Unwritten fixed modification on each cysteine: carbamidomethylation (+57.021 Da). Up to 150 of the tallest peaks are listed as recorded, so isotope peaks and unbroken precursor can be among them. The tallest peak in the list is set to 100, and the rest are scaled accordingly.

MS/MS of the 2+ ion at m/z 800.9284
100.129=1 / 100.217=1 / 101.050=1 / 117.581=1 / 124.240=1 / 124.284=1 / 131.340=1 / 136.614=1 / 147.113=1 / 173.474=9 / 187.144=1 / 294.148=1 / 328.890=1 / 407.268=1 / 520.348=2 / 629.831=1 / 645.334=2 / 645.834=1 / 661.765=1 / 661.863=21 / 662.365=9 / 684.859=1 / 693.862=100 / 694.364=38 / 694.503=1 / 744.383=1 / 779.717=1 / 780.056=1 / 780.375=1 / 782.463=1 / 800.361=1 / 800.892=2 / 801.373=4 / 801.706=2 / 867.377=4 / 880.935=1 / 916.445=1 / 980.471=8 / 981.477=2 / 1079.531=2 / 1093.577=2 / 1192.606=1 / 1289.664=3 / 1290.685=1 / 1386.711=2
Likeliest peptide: LTPPLVISEEDLM[Oxidation]K
Chance of being right: 0.99
PTMs: oxidation on M13
Monoisotopic mass: 1599.8430 Da
Mass error: -0.4 ppm
Share of listed intensity explained: 85%
Bond coverage: 9 of 13
Protein match: Ornithine aminotransferase (car2, B6JVS7)
Position in protein: 396-409
Order not fixed by the main ion series: S8-L12
Peak labels: {"693.862": "y12(2+)", "694.364": "y12(2+) 13C", "661.863": "y12-64(2+)", "662.365": "y12-64(2+) 13C", "980.471": "y8", "867.377": "y7", "1289.664": "y11", "1079.531": "y9", "645.334": "y11(2+)", "1386.711": "y12", "520.348": "int(PPLVI)", "981.477": "y8 13C", "407.268": "int(PPLV)", "744.383": "y13(2+)", "684.859": "y12-18(2+)", "645.834": "y11(2+) 13C", "1192.606": "y10", "294.148": "y2", "187.144": "a2", "147.113": "y1"}

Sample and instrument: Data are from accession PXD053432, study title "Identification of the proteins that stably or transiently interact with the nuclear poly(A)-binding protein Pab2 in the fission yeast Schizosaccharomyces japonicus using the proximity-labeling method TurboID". The origin of the sample is Schizosaccharomyces japonicus. The study asks which proteins stably or transiently associate with the nuclear poly(A)-binding protein Pab2 in fission yeast Schizosaccharomyces japonicus, as part of work on Pab2's role in centromeric heterochromatin. Biotinylated proteins from a strain expressing Pab2-TurboID were compared with those from the untagged parental strain. Experimental condition: material: vegetative cells; genotype: Pab2-TurboID fusion; treatment: bait: Pab2-TurboID proximity labeling; extract: streptavidin enrichment of biotinylated proteins. Cleaved with trypsin. Acquisition: HCD on Orbitrap Fusion.